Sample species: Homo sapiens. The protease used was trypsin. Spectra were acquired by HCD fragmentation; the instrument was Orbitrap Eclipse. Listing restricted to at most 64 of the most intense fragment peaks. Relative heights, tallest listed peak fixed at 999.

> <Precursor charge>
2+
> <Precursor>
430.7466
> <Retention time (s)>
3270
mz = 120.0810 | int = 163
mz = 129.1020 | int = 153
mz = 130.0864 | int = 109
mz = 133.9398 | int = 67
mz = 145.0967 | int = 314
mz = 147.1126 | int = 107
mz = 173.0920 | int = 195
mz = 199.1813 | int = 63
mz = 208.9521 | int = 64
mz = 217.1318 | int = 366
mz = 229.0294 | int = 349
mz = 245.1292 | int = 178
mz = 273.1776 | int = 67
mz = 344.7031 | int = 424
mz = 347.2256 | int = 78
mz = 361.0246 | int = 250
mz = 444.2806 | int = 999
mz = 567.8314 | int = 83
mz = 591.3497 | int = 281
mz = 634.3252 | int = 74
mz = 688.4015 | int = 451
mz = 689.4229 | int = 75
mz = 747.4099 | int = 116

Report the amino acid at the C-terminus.
K, lysine.

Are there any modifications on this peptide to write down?
Modifications to report: none.

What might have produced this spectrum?
ATPFPSLK
Certainty: near certain, 99%

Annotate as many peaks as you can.
immonium F 120.08, y1-H2O 129.10, y1-NH3 130.09, a2 145.10, y1 147.11, b2 173.09, PF-CO internal 217.13, PF internal 245.13, y6²⁺ 344.70, y3 347.23, y4 444.28, y5 591.35, y6 688.40